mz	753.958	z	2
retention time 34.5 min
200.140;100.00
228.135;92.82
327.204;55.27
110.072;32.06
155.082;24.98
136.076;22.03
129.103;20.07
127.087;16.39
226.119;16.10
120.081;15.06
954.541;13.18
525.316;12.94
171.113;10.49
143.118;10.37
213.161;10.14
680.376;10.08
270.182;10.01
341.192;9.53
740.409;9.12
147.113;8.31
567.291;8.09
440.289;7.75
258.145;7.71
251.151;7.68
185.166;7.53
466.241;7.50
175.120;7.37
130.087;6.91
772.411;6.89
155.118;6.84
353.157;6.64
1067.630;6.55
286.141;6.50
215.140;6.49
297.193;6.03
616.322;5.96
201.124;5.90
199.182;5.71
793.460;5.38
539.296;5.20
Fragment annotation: 200.140 (a2); 228.135 (b2); 327.204 (b3); 110.072 (H immonium); 129.103 (y1-H2O); 954.541 (y8); 525.316 (y4); 213.161 (internal-LV); 740.409 (y6); 147.113 (y1); 440.289 (b4); 258.145 (y2-NH3); 251.151 (internal-HL); 185.166 (internal-LV-CO); 466.241 (internal-LSQH); 130.087 (y1-NH3); 353.157 (internal-SQH); 1067.630 (y9); 215.140 (internal-IT); 201.124 (internal-LS)
Match: (cam)-GLVLITLSQHLQK, 65%

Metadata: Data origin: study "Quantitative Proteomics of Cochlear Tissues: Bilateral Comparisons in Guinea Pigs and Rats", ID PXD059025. Species listed for the study: Rattus norvegicus and Cavia porcellus. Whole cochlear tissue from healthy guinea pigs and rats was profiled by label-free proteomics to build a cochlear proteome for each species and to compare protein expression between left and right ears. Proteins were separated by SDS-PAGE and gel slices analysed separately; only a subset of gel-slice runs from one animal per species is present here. Sample details: run type: fraction series; material: cochlea (whole tissue); health: healthy; extract: SDS-PAGE in-gel trypsin digest; fraction: gel slice 4. Protein cleavage by trypsin. These are HCD spectra acquired on Q Exactive.